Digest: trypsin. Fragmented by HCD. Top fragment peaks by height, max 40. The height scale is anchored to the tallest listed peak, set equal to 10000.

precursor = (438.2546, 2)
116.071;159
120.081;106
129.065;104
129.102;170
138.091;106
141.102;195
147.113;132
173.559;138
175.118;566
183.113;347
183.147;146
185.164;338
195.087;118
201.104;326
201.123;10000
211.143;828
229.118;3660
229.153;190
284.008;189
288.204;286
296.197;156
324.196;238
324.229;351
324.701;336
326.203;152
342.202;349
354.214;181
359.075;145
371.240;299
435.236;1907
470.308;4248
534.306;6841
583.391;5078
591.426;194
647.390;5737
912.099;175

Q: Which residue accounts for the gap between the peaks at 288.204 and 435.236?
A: Gap: 147.032 | Match: methionine (M) with oxidation | Residue mass: 147.035

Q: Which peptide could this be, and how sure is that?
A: DLIVM[+15.9949]LR
How sure: almost certain, 99%

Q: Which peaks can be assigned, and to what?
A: 175.12 (y1); 201.12 (a2); 229.12 (b2); 288.20 (y2); 324.20 (y5^2); 342.20 (b3); 371.24 (y3-CH4SO); 435.24 (y3); 470.31 (y4-CH4SO); 534.31 (y4); 583.39 (y5-CH4SO); 647.39 (y5)

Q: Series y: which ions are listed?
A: y1, y2, y3, y4 and y5.

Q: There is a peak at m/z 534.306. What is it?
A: Ion y4 is the peak at m/z 534.306: the last 4 residues (VMLR), charge 1+.